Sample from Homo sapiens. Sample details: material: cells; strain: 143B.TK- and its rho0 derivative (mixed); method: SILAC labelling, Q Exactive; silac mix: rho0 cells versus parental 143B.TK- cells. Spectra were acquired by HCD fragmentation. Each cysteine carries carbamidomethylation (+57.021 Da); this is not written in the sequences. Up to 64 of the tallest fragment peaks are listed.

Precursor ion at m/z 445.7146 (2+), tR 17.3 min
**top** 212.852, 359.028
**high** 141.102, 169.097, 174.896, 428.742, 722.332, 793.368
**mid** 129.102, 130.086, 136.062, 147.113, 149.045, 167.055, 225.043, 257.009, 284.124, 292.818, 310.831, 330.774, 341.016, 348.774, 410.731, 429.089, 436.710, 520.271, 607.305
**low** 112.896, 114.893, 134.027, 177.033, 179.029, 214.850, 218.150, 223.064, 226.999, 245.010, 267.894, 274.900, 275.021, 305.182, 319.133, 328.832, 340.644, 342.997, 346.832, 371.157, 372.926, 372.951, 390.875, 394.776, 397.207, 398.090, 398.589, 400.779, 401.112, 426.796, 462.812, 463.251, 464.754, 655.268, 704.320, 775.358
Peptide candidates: {"PADSGGTSAK": "almost certain"}
Modifications: none
Calculated mass: 889.4141 Da
Mass error: +0.6 ppm
Bonds covered: 8 of 9
Protein match: Small subunit processome component 20 homolog (UTP20, O75691)
Peak annotations: [(147.113, "y1"), (218.150, "y2"), (305.182, "y3"), (463.251, "y5"), (520.271, "y6"), (607.305, "y7"), (722.332, "y8"), (793.368, "y9"), (169.097, "b2"), (284.124, "b3"), (371.157, "b4"), (129.102, "y1-18"), (130.086, "y1-17"), (704.320, "y8-18"), (775.358, "y9-18"), (655.268, "b8-18"), (141.102, "a2"), (436.710, "prec-18^2+")]